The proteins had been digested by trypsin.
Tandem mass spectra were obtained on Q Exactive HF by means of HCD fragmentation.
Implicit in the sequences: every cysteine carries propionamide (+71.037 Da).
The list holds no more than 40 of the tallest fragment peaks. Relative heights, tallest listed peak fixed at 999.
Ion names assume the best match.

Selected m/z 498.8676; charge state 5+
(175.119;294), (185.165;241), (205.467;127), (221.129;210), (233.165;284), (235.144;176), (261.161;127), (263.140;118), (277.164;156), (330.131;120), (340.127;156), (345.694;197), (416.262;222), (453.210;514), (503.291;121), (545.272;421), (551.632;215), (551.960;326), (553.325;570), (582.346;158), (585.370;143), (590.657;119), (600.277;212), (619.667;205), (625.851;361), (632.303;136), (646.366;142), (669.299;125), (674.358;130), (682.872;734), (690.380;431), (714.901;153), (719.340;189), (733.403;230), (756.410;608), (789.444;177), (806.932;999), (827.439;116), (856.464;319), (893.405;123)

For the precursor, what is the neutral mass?
Evaluating 5 × (m/z − 1.00728) gives 2489.302 Da.

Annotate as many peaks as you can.
175.119 -> y1 +R, 416.262 -> y3 +LQ, 553.325 -> y4 +H, 277.164 -> y4++, 690.380 -> y5 +H, 345.694 -> y5++, 789.444 -> y6 +V, 646.366 -> y10++, 714.901 -> y11++ +H, 590.657 -> y14+++ +VQN, 619.667 -> y15+++ +S, 261.161 -> b2 +FL, 827.439 -> y13-NH3++, 545.272 -> b5-H2O, 233.165 -> a2

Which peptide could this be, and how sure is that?
1. FLQSSASVQNHEFLLVHHLQR (99%)

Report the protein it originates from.
Protein ELYS (AHCTF1, Q8WYP5), residues 941 to 961.